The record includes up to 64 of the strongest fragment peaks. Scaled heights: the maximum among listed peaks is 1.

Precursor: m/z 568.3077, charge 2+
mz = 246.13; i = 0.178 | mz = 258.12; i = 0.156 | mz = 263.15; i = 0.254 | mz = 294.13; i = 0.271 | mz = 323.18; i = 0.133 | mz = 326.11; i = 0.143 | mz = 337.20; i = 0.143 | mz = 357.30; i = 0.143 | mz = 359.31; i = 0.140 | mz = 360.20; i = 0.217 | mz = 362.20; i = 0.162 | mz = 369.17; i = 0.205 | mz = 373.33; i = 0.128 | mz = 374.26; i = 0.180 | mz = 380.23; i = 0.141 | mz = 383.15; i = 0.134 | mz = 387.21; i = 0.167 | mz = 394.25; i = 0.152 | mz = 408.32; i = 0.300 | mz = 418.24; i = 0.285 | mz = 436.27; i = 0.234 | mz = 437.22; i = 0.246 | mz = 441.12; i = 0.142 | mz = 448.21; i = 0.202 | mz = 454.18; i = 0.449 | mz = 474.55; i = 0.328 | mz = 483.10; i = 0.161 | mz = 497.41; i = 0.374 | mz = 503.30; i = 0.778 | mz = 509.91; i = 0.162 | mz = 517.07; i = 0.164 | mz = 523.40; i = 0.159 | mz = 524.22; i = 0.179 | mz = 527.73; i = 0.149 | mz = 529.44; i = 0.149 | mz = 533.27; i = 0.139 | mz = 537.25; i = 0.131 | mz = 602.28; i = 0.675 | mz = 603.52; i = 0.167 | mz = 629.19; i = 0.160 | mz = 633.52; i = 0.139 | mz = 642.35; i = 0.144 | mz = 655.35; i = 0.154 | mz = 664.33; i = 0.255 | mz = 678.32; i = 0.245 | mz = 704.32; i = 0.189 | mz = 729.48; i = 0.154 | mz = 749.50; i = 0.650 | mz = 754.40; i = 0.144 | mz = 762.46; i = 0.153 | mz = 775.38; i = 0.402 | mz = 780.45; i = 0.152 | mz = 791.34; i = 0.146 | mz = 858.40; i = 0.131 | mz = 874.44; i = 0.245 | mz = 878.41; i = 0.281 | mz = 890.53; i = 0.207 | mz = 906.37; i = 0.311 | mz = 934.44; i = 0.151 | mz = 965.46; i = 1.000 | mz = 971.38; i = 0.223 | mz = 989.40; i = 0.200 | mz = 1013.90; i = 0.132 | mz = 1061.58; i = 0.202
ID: VASEFVEQVK - secure, 99%
Elemental formula: C51H82N12O17 | Matched intensity: 33% | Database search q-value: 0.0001 | Neutral mass: 1134.601 Da
Peak identities: 246.13 y2, 374.26 y3, 503.30 y4, 602.28 y5, 749.50 y6, 878.41 y7, 965.46 y8, 258.12 b3, 387.21 b4, 762.46 b7, 890.53 b8, 989.40 b9, 369.17 b4-H2O

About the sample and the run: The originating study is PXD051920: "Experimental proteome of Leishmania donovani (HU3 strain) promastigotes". Material from Leishmania donovani was analysed. Experimental condition: strain: HU3; material: promastigote cells; time: mid-logarithmic growth phase; medium: RPMI with 10% fetal bovine serum and hemin. Cleavage enzyme: trypsin. The experiment used LTQ Orbitrap Velos as its mass spectrometer. Expect fragment mass errors of up to 0.5 m/z.